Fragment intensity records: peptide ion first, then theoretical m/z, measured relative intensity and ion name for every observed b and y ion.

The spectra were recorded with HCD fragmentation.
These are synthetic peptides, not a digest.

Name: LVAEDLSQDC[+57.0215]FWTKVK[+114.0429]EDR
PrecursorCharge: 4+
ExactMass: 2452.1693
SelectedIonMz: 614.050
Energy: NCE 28
moz: [175.119, 213.160, 284.197, 290.146, 413.239, 419.188, 444.749, 494.910, 495.272, 528.266, 533.252, 575.939, 588.312, 604.949, 641.350, 661.326, 661.846, 724.000, 741.862, 747.680, 760.395, 799.375, 863.404, 888.490, 906.920, 963.462, 989.537, 1020.976, 1085.497, 1175.617]
h: [2199, 4199, 800, 700, 1600, 400, 1400, 400, 3200, 2600, 400, 800, 6201, 500, 2600, 1400, 5898, 500, 4699, 700, 5097, 8500, 4299, 1400, 9999, 1999, 1300, 5097, 900, 600]
label: ["y1", "b2", "b3", "y2", "b4", "y3", "y6(2+)", "y10(3+)", "y7(2+)", "b5", "y11(3+)", "y12(3+)", "y8(2+)", "y13(3+)", "b6", "y4", "y9(2+)", "y16(3+)", "y10(2+)", "y17(3+)", "y5", "y11(2+)", "y12(2+)", "y6", "y13(2+)", "y14(2+)", "y7", "y15(2+)", "y16(2+)", "y8"]

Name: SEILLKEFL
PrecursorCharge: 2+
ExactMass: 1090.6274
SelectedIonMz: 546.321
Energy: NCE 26
moz: [132.102, 217.082, 279.170, 330.166, 381.742, 407.239, 408.213, 438.284, 443.250, 480.774, 536.308, 556.334, 649.392, 684.429, 762.476, 813.472, 875.560, 960.540, 1004.603]
h: [2099, 9999, 1000, 5097, 100, 200, 200, 1200, 1899, 100, 3401, 800, 6699, 100, 7597, 2199, 5698, 2199, 100]
label: ["y1", "b2", "y2", "b3", "y6(2+)", "b7(2+)", "y3", "y7(2+)", "b4", "b8(2+)", "y4", "b5", "y5", "b6", "y6", "b7", "y7", "b8", "y8"]

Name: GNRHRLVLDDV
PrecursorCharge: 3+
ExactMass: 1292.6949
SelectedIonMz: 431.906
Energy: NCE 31
moz: [118.086, 233.113, 311.170, 328.173, 367.712, 417.246, 473.788, 531.302, 588.815]
h: [1200, 500, 300, 200, 400, 1600, 700, 4299, 9999]
label: ["y1", "y2", "b5(2+)", "b3", "b6(2+)", "b7(2+)", "b8(2+)", "b9(2+)", "b10(2+)"]

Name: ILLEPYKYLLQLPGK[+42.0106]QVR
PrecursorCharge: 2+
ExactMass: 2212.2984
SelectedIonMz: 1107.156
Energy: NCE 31
moz: [175.119, 227.175, 340.259, 469.302, 566.355, 726.426, 742.951, 824.483, 839.510, 873.009, 937.530, 967.568, 1020.576, 1050.614, 1080.652, 1133.661, 1193.736, 1356.800, 1374.803, 1484.895, 1487.887, 1745.011, 1874.053]
h: [700, 4899, 1899, 1300, 400, 9999, 600, 400, 3601, 6601, 700, 3899, 1999, 500, 4399, 1100, 5000, 7699, 500, 1300, 500, 4399, 500]
label: ["y1", "b2", "b3", "b4", "b5", "y6", "y12(2+)", "y13(2+)", "y7", "y14(2+)", "y15(2+)", "y8", "b8", "y17(2+)", "y9", "b9", "y10", "y11", "b11", "y12", "b12", "y14", "y15"]

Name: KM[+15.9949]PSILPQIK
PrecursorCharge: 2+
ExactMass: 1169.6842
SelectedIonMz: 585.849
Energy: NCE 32
moz: [147.113, 260.197, 276.138, 388.255, 448.284, 485.308, 512.797, 521.802, 573.307, 598.392, 686.391, 711.476, 798.508, 895.561, 911.502, 1024.586, 1042.597]
h: [800, 800, 3000, 100, 1100, 5698, 200, 800, 200, 1000, 800, 400, 700, 9999, 700, 200, 500]
label: ["y1", "y2", "b2", "y3", "y8(2+)", "y4", "b9(2+)", "y9(2+)", "b5", "y5", "b6", "y6", "y7", "y8", "b8", "b9", "y9"]

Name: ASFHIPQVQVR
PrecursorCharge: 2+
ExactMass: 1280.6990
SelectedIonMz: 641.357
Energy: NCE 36
moz: [175.119, 402.246, 443.204, 501.314, 556.288, 629.373, 726.426, 839.510, 976.569]
h: [600, 100, 2500, 200, 500, 200, 9999, 1800, 500]
label: ["y1", "y3", "b4", "y4", "b5", "y5", "y6", "y7", "y8"]

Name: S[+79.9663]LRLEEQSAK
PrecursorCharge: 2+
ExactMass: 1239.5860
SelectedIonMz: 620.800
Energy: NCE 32
moz: [147.113, 218.150, 305.182, 433.241, 437.191, 480.759, 512.229, 537.301, 550.275, 562.283, 679.317, 691.326, 804.410, 808.360, 936.419, 1023.451, 1094.488]
h: [5898, 3798, 3000, 1700, 500, 1600, 300, 9999, 300, 1300, 700, 900, 1999, 800, 600, 500, 400]
label: ["y1", "y2", "y3", "y4", "b3", "y8(2+)", "b8(2+)", "y9(2+)", "b4", "y5", "b5", "y6", "y7", "b6", "b7", "b8", "b9"]

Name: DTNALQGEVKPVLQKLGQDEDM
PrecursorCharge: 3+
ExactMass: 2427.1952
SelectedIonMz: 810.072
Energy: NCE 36
moz: [150.058, 217.082, 265.085, 331.125, 394.128, 402.162, 509.155, 515.246, 686.842, 694.235, 750.890, 800.424, 807.319, 829.369, 864.945, 893.456, 935.414, 957.485, 1014.028, 1049.546, 1063.472, 1106.568, 1176.557, 1372.678, 1500.773]
h: [2500, 3300, 2300, 6498, 300, 9999, 400, 1500, 600, 500, 1000, 500, 800, 300, 200, 1400, 1600, 800, 600, 400, 600, 200, 700, 2199, 200]
label: ["y1", "b2", "y2", "b3", "y3", "b4", "y4", "b5", "y12(2+)", "y6", "y13(2+)", "y14(2+)", "y7", "b8", "y15(2+)", "y16(2+)", "y8", "y17(2+)", "y18(2+)", "y19(2+)", "y9", "y20(2+)", "y10", "y12", "y13"]

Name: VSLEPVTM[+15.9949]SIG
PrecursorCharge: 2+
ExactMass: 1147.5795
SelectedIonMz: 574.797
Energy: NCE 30
moz: [187.108, 189.123, 300.192, 429.234, 524.238, 526.287, 625.356, 720.360, 726.403, 873.439, 960.471]
h: [5297, 5097, 1700, 9999, 2400, 1500, 3100, 6298, 1700, 1899, 4799]
label: ["b2", "y2", "b3", "b4", "y5", "b5", "b6", "y7", "b7", "b8", "b9"]

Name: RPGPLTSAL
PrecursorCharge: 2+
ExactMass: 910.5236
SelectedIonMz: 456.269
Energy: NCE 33
moz: [132.102, 203.139, 204.621, 254.161, 261.163, 290.171, 311.183, 311.687, 355.203, 390.722, 391.219, 408.235, 521.319, 622.367, 709.399, 780.436]
h: [8798, 4199, 1200, 3999, 1300, 400, 1600, 600, 500, 200, 300, 200, 4499, 3701, 9999, 9701]
label: ["y1", "y2", "b4(2+)", "b2", "b5(2+)", "y3", "b3", "b6(2+)", "b7(2+)", "b8(2+)", "y4", "b4", "b5", "b6", "b7", "b8"]